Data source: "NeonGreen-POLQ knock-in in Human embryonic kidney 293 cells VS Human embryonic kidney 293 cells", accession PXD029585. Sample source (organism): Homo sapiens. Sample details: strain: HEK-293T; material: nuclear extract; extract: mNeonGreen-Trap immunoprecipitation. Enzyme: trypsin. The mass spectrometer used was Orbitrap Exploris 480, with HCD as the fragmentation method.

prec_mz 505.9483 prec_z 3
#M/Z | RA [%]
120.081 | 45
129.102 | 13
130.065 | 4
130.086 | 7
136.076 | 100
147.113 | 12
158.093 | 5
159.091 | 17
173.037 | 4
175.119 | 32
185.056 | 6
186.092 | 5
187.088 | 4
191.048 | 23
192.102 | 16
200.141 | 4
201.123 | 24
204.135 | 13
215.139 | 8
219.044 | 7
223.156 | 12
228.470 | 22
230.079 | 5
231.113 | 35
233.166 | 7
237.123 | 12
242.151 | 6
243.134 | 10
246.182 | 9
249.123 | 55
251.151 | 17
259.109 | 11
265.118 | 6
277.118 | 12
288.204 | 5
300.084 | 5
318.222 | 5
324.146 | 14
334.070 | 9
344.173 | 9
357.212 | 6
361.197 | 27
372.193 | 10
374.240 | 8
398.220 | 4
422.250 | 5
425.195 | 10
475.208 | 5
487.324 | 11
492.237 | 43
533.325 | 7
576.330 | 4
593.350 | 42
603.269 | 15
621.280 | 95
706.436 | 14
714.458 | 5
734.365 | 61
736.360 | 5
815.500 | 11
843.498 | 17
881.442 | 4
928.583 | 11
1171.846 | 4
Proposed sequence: YTWHITNILQVK
Match confidence: secure
Runners-up: none
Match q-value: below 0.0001
Organism: Homo sapiens
Measured neutral mass: 1514.823 Da
Residues whose order the peaks leave open: Y1-T2, N7-I8
Labelled peaks: 129.102 [y1-H2O], 130.086 [y1-NH3], 136.076 [immonium Y], 147.113 [y1], 159.091 [immonium W], 237.123 [a2], 246.182 [y2], 265.118 [b2], 357.212 [y3-NH3], 374.240 [y3], 425.195 [TWH internal], 487.324 [y4], 533.325 [y9++], 714.458 [y6], 815.500 [y7], 928.583 [y8]
Likely also present: DCDINDDEFLHLPAHLR/4 at m/z 506.49, with 175.119 [y1], 219.044 [b2], 288.204 [y2], 334.070 [b3], 593.350 [y5], 706.436 [y6], 843.498 [y7]